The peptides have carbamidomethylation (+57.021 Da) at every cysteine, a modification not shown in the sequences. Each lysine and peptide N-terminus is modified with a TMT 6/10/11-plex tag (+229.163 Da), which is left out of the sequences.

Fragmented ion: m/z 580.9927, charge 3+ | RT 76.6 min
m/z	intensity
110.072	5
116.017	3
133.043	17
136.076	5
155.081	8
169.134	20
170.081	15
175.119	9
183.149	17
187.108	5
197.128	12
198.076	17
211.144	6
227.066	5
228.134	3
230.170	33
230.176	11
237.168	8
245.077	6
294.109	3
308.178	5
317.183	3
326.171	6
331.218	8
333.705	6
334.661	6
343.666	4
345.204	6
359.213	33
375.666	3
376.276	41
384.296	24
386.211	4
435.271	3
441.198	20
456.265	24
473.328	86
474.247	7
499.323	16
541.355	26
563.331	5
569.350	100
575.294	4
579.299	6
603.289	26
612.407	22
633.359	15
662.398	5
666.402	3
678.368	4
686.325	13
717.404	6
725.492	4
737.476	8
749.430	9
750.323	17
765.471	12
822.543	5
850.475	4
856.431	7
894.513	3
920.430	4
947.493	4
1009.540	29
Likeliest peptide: EPLPVEDVCPK - 0.99
Modifications: only the fixed ones | Chemical formula: C72[13C]8H131N15[15N]2O23S | Calculated mass: 1739.9534 Da | Explained intensity: 63% | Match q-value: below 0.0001 | Source protein: A-kinase anchor protein 1, mitochondrial (AKAP1, Q92667)
Explained peaks: [(133.04, "C(cam) immonium"), (169.13, "int PV-28"), (183.15, "int PL-28"), (197.13, "int PV"), (211.14, "int PL"), (227.07, "int ED-18"), (230.17, "whole tag"), (237.17, "y2^2+"), (245.08, "int ED"), (317.18, "y3^2+"), (326.17, "int PVE"), (331.22, "a1"), (359.21, "b1"), (376.28, "y1"), (441.20, "int PVED"), (456.27, "b2"), (473.33, "y2"), (541.36, "a3"), (569.35, "b3"), (633.36, "y3"), (666.40, "b4"), (737.48, "a5"), (765.47, "b5"), (894.51, "b6"), (1009.54, "b7")]

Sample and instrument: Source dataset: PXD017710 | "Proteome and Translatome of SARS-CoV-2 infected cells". The origin of the sample is Homo sapiens. Sample conditions: run type: fraction series; material: cells; fraction: 2. The peptides result from digestion with trypsin. The instrument was Q Exactive HF, and the fragmentation method was HCD.